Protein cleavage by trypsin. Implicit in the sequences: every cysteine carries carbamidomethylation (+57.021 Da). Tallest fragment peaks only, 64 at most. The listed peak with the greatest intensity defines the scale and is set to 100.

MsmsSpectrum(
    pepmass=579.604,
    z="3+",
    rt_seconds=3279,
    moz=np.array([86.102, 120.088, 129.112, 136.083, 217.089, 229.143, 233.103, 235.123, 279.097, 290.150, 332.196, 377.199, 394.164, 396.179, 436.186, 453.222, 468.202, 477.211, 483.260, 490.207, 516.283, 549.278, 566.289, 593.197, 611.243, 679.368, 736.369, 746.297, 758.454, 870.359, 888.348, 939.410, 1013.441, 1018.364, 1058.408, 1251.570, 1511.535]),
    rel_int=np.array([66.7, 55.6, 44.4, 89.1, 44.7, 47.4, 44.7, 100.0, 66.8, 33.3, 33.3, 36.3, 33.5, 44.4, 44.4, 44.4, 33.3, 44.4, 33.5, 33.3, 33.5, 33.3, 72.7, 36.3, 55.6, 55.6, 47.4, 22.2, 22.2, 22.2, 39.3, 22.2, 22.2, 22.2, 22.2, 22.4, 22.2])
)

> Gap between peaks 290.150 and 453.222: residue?
A gap of 163.072 fits tyrosine (Y), residue mass 163.063.

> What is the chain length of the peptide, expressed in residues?
It contains 14 residues.

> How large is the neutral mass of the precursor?
In daltons, 1735.790, from (m/z − 1.00728) × 3.

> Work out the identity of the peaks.
217.09  b4-H2O++
235.12  b2
290.15  y2
436.19  y3-NH3
453.22  y3
549.28  y4-NH3
566.29  y4
593.20  b5-H2O
611.24  b5
679.37  y5
870.36  b7-H2O
888.35  b7
1058.41  b9

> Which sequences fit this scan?
HPESCYNLGIIYDR
Probability: 0.99